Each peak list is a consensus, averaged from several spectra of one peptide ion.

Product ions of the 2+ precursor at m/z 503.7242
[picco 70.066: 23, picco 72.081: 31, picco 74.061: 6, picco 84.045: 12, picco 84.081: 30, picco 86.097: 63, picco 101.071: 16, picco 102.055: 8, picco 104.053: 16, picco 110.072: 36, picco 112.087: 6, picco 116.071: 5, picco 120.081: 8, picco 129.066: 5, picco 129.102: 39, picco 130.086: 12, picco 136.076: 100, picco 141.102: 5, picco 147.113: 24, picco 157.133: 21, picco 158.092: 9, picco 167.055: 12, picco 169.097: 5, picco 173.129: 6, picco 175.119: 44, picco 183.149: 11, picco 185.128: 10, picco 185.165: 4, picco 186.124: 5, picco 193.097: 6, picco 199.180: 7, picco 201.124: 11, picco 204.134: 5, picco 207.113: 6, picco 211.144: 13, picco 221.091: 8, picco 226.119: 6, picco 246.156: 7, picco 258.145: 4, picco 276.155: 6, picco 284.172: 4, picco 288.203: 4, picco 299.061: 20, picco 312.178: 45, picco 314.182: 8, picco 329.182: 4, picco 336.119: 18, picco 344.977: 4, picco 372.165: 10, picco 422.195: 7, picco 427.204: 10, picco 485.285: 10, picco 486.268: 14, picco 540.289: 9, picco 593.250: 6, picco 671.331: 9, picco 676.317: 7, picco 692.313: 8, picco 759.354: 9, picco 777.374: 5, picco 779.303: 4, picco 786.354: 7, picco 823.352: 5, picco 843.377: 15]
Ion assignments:
175.119  y1 +R
312.178  y2 +H
427.204  y3 +N(deam)
540.289  y4 +I
671.331  y5 +M
786.354  y6 +D
843.377  y7 +G
422.195  y7++
221.091  b2 +YG
336.119  b3 +D
158.092  y1-NH3
193.097  a2
86.097  immonium L/I
104.053  immonium M
110.072  immonium H
112.087  immonium R-NH3
136.076  immonium Y
Assignment: YGDMIN(deam)HR
Reliability: 99%
Other contenders: -
Mods: deamidation on N6; Calculated mass: 1005.4338 Da; Bonds covered: 7 of 7; Species: Escherichia coli; Residues the ladder does not order: none

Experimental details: Organism: Escherichia coli. Fragmentation technique: HCD.